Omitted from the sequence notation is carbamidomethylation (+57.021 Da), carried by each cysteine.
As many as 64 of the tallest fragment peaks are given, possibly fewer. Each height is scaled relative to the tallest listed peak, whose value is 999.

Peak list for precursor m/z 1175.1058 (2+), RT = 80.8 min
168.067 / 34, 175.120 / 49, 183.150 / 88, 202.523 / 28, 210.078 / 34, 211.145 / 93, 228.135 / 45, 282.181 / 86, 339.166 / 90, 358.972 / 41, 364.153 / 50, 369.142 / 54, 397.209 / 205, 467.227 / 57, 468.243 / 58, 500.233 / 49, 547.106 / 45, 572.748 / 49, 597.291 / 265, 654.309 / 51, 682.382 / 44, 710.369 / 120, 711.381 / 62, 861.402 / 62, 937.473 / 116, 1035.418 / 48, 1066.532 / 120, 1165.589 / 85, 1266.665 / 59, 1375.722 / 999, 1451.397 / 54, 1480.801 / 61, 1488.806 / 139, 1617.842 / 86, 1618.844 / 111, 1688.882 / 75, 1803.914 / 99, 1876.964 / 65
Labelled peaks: y1 +R at 175.12 | y3 +YE at 467.23 | y8 at 937.47 | y9 +E at 1066.53 | y10 +V at 1165.59 | y12 +PL at 1375.72 | y13 +I at 1488.81 | y14 +E at 1617.84 | y15 +A at 1688.88 | y16 +D at 1803.91 | b8 at 861.40 | int. PL-CO at 183.15 | int. PL at 211.15 | int. PLA at 282.18 | int. PLAD at 397.21 | int. PLADA at 468.24 | int. PLADAE at 597.29 | y14 M+1 at 1618.84
Best candidate: YTPLADAEIPLVEGLSNVYER [99%]
Modifications: none
Elemental formula: C106H165N25O35
Precursor error: +3.0 ppm
Share of listed intensity explained: 72%
Bonds covered: 10 of 20
Measured neutral mass: 2348.197 Da
Stretches of unproven order: Y1-A5, P10-L11, G14-V18, Y19-E20

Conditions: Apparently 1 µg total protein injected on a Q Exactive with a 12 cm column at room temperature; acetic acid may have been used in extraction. The peptides result from digestion with trypsin. Fragmentation used: HCD.